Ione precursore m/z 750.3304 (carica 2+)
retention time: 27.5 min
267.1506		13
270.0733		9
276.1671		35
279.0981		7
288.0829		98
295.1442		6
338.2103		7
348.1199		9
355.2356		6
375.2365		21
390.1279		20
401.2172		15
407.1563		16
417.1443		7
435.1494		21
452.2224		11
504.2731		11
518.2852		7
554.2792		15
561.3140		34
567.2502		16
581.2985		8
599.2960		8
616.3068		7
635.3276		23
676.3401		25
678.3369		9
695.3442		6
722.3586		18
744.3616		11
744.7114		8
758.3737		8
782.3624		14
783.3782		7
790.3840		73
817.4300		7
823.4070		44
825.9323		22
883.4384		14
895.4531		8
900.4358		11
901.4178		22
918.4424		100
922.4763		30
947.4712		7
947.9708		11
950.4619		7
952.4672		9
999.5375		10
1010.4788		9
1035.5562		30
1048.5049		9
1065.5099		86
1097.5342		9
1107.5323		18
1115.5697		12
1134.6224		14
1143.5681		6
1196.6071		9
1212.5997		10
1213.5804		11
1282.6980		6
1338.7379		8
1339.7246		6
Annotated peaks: 267.1506 -> int. FF-CO, 270.0733 -> b3-H2O, 276.1671 -> y2, 288.0829 -> b3, 295.1442 -> int. FF, 375.2365 -> y3, 407.1563 -> a4, 417.1443 -> b4-H2O, 435.1494 -> b4, 561.3140 -> y4, 676.3401 -> y5, 790.3840 -> y6, 900.4358 -> y7-H2O, 901.4178 -> y7-NH3, 918.4424 -> y7, 1065.5099 -> y8
Plausible peptides:
  DGDFFQNDWVTR: 99%
PTMs: none
Precursor mass error: -1.0 ppm
Intensity explained: 50%
Backbone bonds with an ion: 8 of 11
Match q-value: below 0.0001
Source protein: Rieske 2Fe-2S domain-containing protein (HNV28_29990, A0A7Y4IPB6)
Organism: Myxococcus xanthus
Order not shown by the fragments: D1-D3, T11-R12
Likely co-fragmented peptide: QLLEDPNTGFVLVTSPHPER, 3+, precursor 750.39. Ions: 355.2356 -> b3, 401.2172 -> y3, 635.3276 -> y5, 722.3586 -> y6, 823.4070 -> y7, 922.4763 -> y8, 1035.5562 -> y9, 1134.6224 -> y10

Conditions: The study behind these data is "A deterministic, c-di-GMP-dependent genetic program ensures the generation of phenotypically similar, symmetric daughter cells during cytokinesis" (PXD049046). Organism: Myxococcus xanthus. Sample details: material: cells; treatment: biotin 100 µM and cephalexin 35 µg/ml; time: 4 h; medium: 1% CTT liquid medium; extract: streptavidin enrichment of biotinylated proteins, on-bead tryptic digest. Enzymatic digestion was performed using trypsin. Fragmentation was carried out by HCD, with Orbitrap Exploris 480 as the instrument.